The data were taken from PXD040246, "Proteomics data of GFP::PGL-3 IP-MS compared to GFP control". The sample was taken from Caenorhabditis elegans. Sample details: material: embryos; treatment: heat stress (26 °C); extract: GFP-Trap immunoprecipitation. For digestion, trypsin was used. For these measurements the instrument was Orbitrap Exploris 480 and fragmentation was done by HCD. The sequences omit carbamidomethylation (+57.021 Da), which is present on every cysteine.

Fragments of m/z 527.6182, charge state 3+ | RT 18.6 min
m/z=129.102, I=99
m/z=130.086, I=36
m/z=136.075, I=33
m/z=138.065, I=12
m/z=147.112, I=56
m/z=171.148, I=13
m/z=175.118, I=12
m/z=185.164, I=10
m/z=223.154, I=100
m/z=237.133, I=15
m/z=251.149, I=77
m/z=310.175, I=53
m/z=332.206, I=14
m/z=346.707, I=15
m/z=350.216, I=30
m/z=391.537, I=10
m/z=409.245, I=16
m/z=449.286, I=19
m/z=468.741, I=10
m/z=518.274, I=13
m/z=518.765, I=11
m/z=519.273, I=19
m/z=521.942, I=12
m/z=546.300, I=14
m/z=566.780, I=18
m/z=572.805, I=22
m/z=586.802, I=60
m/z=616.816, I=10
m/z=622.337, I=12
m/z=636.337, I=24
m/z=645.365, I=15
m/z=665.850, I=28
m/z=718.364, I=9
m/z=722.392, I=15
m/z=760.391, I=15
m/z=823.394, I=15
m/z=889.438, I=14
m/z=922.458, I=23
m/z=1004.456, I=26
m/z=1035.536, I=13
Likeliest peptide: HIVVKDEDVHVYK (firm)
Error: -1.9 ppm | Explained intensity: 82% | Cleavages seen: 12 of 12 | From protein: Fatty acid synthase (fasn-1, P91871) | Taxon: Caenorhabditis elegans | Precursor neutral mass: 1579.833 Da | Order not fixed by the main ion series: none
Assigned peaks: 223.154: a2, 129.102: y1-H2O, 251.149: b2, 586.802: b10(2+), 147.112: y1, 310.175: y2, 130.086: y1-NH3, 136.075: imm Y, 350.216: b3, 665.850: y11(2+), 1004.456: y8, 636.337: b11(2+), 449.286: b4, 566.780: y9(2+), 409.245: y3, 237.133: int VH, 346.707: b6(2+), 760.391: y6, 722.392: y12(2+), 645.365: y5, 889.438: y7, 332.206: b3-H2O, 546.300: y4, 518.274: b9(2+), 1035.536: b9, 521.942: precursor-NH3(3+), 468.741: b8(2+)